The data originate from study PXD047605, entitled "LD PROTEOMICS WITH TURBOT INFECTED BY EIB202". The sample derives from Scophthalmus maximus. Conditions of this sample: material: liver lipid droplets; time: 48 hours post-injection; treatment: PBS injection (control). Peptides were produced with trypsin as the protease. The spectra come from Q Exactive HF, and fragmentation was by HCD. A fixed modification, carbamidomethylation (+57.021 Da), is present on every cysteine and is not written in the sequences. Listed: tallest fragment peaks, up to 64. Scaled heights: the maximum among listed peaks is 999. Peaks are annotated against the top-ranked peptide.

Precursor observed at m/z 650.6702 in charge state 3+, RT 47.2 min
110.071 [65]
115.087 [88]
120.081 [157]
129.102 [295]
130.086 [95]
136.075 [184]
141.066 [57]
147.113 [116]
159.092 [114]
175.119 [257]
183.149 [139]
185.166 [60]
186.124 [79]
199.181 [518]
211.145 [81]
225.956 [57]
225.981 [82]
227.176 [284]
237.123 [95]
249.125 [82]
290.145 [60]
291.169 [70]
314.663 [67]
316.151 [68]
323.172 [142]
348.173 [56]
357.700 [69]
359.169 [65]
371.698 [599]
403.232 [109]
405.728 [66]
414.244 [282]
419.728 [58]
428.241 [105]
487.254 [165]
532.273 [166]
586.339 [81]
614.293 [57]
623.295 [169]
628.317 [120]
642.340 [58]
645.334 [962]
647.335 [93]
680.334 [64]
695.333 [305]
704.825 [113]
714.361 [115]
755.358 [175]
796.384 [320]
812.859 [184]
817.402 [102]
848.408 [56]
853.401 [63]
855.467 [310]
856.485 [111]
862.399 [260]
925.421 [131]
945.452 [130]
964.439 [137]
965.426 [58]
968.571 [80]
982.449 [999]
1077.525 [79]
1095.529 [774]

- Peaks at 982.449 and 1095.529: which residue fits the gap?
  A difference of 113.080 is observed; it matches leucine or isoleucine (L/I), residue mass 113.084.

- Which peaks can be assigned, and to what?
  y1 (175.119), y2 (290.145), y3 (403.232), y4 (532.273), y5 (695.333), y5(2+) (348.173), y6 (796.384), y7 (925.421), y8 (982.449), y9 (1095.529), b6 (645.334), b6(2+) (323.172), b7(2+) (371.698), b8 (855.467), b8(2+) (428.241), b9 (968.571), y8-H2O (964.439), y8-NH3 (965.426), y9-H2O (1077.525), b2-H2O (141.066), b6-NH3 (628.317), b6-NH3(2+) (314.663), b8-NH3(2+) (419.728), internal PL-CO (183.149), internal GK (186.124), internal LL-CO (199.181), internal PL (211.145), internal LL (227.176), internal PFN (359.169), imm(F) (120.081), imm(Y) (136.075)

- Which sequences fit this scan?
  TGKPFNPLLGETYELDR
Estimated probability: 99%

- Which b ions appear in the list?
  b6, b7, b8 and b9.

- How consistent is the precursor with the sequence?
  m/z (calc) = 650.6704; error = -0.3 ppm.